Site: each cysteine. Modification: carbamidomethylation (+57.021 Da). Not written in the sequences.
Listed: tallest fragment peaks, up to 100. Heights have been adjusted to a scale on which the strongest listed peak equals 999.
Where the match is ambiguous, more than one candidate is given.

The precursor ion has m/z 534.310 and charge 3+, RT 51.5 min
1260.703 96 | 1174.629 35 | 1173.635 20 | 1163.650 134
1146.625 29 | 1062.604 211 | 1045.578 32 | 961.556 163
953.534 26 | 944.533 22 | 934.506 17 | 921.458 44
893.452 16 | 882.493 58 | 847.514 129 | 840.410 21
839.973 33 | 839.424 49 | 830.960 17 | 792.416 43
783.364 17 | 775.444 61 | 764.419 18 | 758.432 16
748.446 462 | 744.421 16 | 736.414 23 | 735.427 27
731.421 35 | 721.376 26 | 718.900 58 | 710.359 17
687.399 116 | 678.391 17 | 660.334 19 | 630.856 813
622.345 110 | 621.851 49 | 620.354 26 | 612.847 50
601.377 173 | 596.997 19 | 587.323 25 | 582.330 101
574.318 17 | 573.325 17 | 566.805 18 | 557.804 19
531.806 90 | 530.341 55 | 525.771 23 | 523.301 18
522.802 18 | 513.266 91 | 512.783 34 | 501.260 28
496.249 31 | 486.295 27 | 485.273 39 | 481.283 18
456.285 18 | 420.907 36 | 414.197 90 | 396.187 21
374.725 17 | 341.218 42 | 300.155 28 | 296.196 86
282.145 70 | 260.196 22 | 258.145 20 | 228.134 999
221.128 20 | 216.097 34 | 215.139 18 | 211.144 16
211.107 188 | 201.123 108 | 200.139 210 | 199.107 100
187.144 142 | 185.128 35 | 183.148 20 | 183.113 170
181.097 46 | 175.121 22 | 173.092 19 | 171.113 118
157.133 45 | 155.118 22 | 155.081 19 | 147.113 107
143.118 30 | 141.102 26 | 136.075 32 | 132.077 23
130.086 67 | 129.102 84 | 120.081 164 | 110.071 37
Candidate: LNIPTTNVFANRLK (prob. 99%)
Modifications: none
Molecular formula: C72H121N21O20
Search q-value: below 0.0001
Source protein: Phosphoserine phosphatase (Psph, Q99LS3)
Protein's organism: Mus musculus
Stretches of unproven order: N11-R12
Annotation:
y_1: 147.11
y_2: 260.20
y_4: 530.34
y_5: 601.38
y_6: 748.45
y_6++: 374.73
y_7: 847.51
y_8: 961.56
y_8++: 481.28
y_9: 1062.60
y_9++: 531.81
y_10: 1163.65
y_10++: 582.33
y_11: 1260.70
y_11++: 630.86
y_11+++: 420.91
y_12++: 687.40
y_13++: 744.42
b_2: 228.13
b_3: 341.22
y_1-H2O: 129.10
y_1-NH3: 130.09
y_6-NH3: 731.42
y_8-NH3: 944.53
y_9-NH3: 1045.58
y_9-H2O++: 522.80
y_10-NH3: 1146.63
y_10-H2O++: 573.33
y_11-H2O++: 621.85
y_12-H2O++: 678.39
b_2-NH3: 211.11
b_13-H2O++: 718.90
a_2: 200.14
internal-PT-CO: 171.11
internal-PT-H2O: 181.10
internal-IP-CO: 183.15
internal-PT: 199.11
internal-IP: 211.14
internal-TN: 216.10
internal-PTT-H2O: 282.15
internal-PTT: 300.16
internal-PTTN: 414.20
internal-PTTNV: 513.27
internal-PTTNVF: 660.33
immonium F: 120.08
y_9-H2O++ isotope: 523.30

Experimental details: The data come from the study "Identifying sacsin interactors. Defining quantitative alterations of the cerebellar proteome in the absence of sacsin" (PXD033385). The study's record names Homo sapiens and Mus musculus. The sample: strain: C57BL/6; material: cerebellum; genotype: wild type; extract: whole tissue lysate (8 M urea); method: Orbitrap Exploris 480. Protease used: trypsin. Ions fragmented via HCD.